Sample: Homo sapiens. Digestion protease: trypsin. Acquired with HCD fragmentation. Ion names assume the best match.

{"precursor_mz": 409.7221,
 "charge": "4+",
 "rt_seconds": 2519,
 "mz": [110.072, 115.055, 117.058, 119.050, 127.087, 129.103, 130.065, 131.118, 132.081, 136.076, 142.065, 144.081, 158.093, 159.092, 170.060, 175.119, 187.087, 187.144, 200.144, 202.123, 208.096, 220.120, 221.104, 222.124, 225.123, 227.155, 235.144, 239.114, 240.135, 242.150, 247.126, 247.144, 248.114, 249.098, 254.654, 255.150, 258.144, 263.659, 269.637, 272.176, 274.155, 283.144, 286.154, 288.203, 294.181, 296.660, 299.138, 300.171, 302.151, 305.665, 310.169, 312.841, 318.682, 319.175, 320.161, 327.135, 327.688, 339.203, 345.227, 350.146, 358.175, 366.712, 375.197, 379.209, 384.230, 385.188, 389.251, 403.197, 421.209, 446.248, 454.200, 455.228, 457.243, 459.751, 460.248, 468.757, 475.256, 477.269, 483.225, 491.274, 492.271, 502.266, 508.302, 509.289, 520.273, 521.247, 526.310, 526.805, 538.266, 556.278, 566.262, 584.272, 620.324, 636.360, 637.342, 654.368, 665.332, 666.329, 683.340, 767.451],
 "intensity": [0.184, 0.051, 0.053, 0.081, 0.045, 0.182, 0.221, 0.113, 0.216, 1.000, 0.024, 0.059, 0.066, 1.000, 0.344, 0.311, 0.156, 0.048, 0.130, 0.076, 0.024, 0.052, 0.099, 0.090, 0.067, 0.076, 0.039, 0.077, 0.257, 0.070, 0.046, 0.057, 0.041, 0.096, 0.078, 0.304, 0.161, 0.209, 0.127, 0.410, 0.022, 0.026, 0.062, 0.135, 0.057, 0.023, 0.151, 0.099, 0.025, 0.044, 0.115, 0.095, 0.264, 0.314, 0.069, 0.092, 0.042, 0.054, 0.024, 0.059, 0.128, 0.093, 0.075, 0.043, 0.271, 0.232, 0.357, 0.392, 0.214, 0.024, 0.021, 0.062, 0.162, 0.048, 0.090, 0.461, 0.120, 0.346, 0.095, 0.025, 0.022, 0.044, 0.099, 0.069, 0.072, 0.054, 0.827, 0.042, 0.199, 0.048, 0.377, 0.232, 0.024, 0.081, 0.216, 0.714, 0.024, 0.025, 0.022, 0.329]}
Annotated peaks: 110.072 imm(H), 136.076 imm(Y), 158.093 y1-NH3, 159.092 imm(W), 175.119 y1, 221.104 internal HT-H2O, 239.114 internal HT, 240.135 b2-H2O, 242.150 internal LQ, 254.654 y4-H2O++, 258.144 b2, 263.659 y4++, 272.176 internal WL-CO, 286.154 internal VW, 288.203 y2, 299.138 internal YY-CO, 300.171 internal WL, 318.682 y5-H2O++, 319.175 y5-NH3++, 327.135 internal YY, 327.688 y5++, 379.209 internal LQH, 384.230 y6++, 389.251 y3, 403.197 b3-H2O, 421.209 b3, 455.228 internal KYY, 460.248 y10+++, 468.757 y7-NH3++, 477.269 y7++, 508.302 y4-H2O, 526.310 y4, 526.805 y8++, 556.278 a4, 566.262 b4-H2O, 584.272 b4, 636.360 y5-H2O, 637.342 y5-NH3, 654.368 y5, 665.332 b5-H2O, 666.329 b10-NH3++, 683.340 b5, 767.451 y6
Leading candidate: EKYYVWLQHTLR
Reliability: confident, 99%
Other candidates: nothing close
Formula: C78H114N20O19 | Theoretical neutral mass: 1634.8569 Da | Mass error: +1.5 ppm | Share of listed intensity explained: 68% | Backbone bonds with an ion: 10 of 11 | Taxon: Homo sapiens | Residues whose order the peaks leave open: E1-K2